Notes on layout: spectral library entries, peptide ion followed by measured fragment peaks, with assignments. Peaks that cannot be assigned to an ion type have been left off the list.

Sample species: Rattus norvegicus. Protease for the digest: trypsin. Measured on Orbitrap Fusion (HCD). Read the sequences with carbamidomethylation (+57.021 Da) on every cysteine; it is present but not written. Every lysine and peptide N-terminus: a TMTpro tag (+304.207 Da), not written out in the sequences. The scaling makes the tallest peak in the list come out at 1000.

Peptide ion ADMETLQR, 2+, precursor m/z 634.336
(158.092, 132) (y1-NH3);
(175.119, 851) (y1);
(187.144, 54) (internal TL-CO);
(215.139, 50) (internal TL);
(242.150, 92) (internal LQ);
(286.151, 242) (y2-NH3);
(303.177, 122) (y2);
(305.214, 114) (cleaved tag);
(344.127, 66) (internal MET-H2O);
(348.256, 74) (a1);
(362.138, 70) (internal MET);
(376.117, 49) (internal DME);
(376.252, 157) (b1);
(399.235, 52) (y3-NH3);
(416.261, 96) (y3);
(491.278, 480) (b2);
(517.309, 507) (y4);
(622.318, 249) (b3);
(646.352, 70) (y5);
(751.361, 360) (b4);
(777.392, 1000) (y6);
(824.414, 48) (a5);
(834.398, 197) (b5-H2O);
(852.409, 342) (b5);
(875.393, 57) (y7-NH3);
(892.419, 92) (y7);
(947.482, 57) (b6-H2O);
(965.491, 53) (b6)
Confidence: very strong, 99%

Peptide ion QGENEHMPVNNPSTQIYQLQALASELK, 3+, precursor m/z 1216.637
(197.128, 76) (internal PV);
(292.129, 74) (internal YQ);
(305.214, 251) (cleaved tag);
(311.171, 124) (internal PVN);
(313.187, 93) (internal LQA);
(414.198, 141) (internal PSTQ);
(425.214, 190) (internal PVNN);
(433.273, 187) (b1);
(451.320, 1000) (y1);
(500.244, 417) (b6++);
(564.403, 544) (y2);
(565.764, 311) (b7++);
(619.337, 113) (b3);
(663.825, 91) (b9++);
(693.445, 231) (y3);
(720.845, 95) (b10++);
(733.379, 166) (b4);
(777.867, 305) (b11++);
(780.478, 583) (y4);
(826.392, 117) (b12++);
(851.515, 529) (y5);
(862.421, 234) (b5);
(911.427, 125) (b14-H2O++);
(920.434, 71) (b14++);
(964.599, 183) (y6);
(971.482, 128) (a6);
(975.456, 213) (b15-H2O++);
(984.461, 216) (b15++);
(999.480, 747) (b6);
(1035.636, 264) (y7);
(1041.003, 129) (b16++);
(1102.526, 184) (a7);
(1130.520, 655) (b7);
(1163.695, 185) (y8);
(1178.050, 118) (b18-NH3++);
(1186.563, 94) (b18++);
(1276.777, 123) (y9);
(1554.728, 86) (b11);
(1567.899, 79) (y11)
Confidence: very strong, 99%